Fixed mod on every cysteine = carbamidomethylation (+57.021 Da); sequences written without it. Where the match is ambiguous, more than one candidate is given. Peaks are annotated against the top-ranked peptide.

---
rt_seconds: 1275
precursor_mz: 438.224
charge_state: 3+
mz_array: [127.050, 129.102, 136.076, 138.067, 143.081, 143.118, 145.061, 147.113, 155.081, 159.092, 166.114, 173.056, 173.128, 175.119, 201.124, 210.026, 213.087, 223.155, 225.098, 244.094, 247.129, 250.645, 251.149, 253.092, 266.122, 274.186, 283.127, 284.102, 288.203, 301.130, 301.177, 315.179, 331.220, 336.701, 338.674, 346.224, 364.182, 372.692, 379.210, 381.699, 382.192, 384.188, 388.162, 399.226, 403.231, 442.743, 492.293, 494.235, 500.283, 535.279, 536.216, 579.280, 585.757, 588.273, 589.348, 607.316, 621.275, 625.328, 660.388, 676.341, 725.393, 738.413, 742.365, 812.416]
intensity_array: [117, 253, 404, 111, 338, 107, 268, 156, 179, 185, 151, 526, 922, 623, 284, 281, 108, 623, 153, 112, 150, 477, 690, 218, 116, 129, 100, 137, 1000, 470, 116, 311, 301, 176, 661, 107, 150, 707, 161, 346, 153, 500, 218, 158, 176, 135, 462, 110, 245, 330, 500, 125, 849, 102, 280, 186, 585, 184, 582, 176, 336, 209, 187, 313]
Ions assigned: [(175.12, "y1"), (288.20, "y2"), (403.23, "y3"), (500.28, "y4"), (250.65, "y4++"), (725.39, "y7"), (812.42, "y8"), (201.12, "b2"), (364.18, "b3"), (588.27, "b5"), (742.37, "b7"), (173.13, "a2"), (388.16, "int. YHS"), (136.08, "imm. Y")]
Rank 1: TVYHSPGAPDIR
Probability: 0.90
Mods: none; Chemical formula: C58H89N17O18; Calculated monoisotopic mass: 1311.6571 Da; Backbone bonds with an ion: 9 of 11; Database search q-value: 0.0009; From protein: Sensor histidine kinase CusS (cusS, Q8XBY4); Location: 97-108; Measured neutral mass: 1311.650 Da

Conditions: Species in the dataset: Escherichia coli and Saccharomyces cerevisiae. The sample: material: recombinant Trx-Pol32 RBM (aa 248-264) fusion protein expressed in E. coli; treatment: in vitro kinase reaction with TAP-tagged Cdc7. Proteins were cut into peptides with trypsin. MS instrument: Orbitrap Exploris 480 | fragmentation: HCD.